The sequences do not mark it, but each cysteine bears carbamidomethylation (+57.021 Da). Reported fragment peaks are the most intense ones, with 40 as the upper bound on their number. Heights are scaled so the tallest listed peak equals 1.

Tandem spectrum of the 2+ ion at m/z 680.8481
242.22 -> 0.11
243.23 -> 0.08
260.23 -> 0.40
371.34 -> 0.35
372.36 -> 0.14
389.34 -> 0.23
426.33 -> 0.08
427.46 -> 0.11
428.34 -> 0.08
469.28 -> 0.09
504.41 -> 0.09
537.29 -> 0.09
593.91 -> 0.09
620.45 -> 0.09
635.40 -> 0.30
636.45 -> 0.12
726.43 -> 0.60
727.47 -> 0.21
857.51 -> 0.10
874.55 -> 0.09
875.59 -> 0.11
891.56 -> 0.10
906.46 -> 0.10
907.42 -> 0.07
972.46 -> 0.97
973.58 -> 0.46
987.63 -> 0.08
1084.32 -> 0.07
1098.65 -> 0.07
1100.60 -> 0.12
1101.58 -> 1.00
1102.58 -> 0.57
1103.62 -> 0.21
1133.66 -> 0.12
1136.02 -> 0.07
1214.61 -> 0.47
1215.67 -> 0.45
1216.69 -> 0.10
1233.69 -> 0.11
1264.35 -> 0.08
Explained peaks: 1101.58 b9, 972.46 b8, 726.43 b6, 1102.58 b9 isotope, 1214.61 b10, 973.58 b8 isotope, 1215.67 b10 isotope, 260.23 y2, 635.40 y5, 389.34 y3, 727.47 b6 isotope, 636.45 y5 isotope, 1133.66 y9, 242.22 y2-H2O, 427.46 a4, 857.51 b7, 906.46 y7, 504.41 y4, 907.42 y7 isotope
Assignment: VQNIRDMDELK
Estimated probability: 0.99
Modified residues: none
Theoretical neutral mass: 1359.6816 Da
Error: -0.0 ppm
Intensity explained: 74%
Bond coverage: 7 of 10
Protein's organism: Sus scrofa
Measured neutral mass: 1359.682 Da
Order not fixed by the main ion series: V1-Q2, N3-I4, R5-D6

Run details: Organism(s): Sus scrofa domesticus. Recorded for this sample: strain: Pietrain; material: epididymal spermatozoa; health: mature fertile; fraction: gel band 18; extract: SDS extraction, SDS-PAGE in-gel tryptic digest. Proteolytic enzyme: trypsin. For these measurements the instrument was LTQ Orbitrap Velos and fragmentation was done by CID. Fragments were measured at unit resolution, so match them within 0.5 m/z.